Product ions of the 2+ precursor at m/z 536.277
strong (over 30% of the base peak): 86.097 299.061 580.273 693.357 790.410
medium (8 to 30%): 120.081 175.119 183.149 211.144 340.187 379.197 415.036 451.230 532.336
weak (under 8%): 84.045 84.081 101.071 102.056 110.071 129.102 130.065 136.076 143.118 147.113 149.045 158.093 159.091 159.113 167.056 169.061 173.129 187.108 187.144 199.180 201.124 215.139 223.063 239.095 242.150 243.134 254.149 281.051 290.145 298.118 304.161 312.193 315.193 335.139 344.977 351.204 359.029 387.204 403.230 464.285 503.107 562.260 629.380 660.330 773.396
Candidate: [Gln->pyro-Glu]-QGIPLEFER
Reliability: 99%
Elemental formula: C49H74N12O15
Explained intensity: 75%
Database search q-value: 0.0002
Protein: 26S proteasome regulatory subunit RPN1 (SMACR_04798, A0A8S9A7L0)
Matched peaks: {"175.12": "y1 +R", "304.16": "y2 +E", "451.23": "y3 +F", "580.27": "y4 +E", "693.36": "y5 +L", "790.41": "y6 +P", "169.06": "b2 +[Gln->pyro-Glu]-QG", "379.20": "b4 +IP", "158.09": "y1-NH3", "562.26": "y4-H2O", "84.05": "a1", "254.15": "a3", "351.20": "a4", "183.15": "int. IP-CO", "211.14": "int. IP", "215.14": "int. LE-CO", "243.13": "int. LE", "340.19": "int. PLE", "86.10": "L/I immonium", "101.07": "Q immonium", "102.06": "E immonium", "120.08": "F immonium"}

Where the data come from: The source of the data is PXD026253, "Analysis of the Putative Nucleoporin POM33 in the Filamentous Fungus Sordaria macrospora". The biological material was derived from Sordaria macrospora. Peptides were generated by digestion with trypsin. These spectra were measured on Q Exactive HF. Note that fragments of known charge are reported as if singly charged.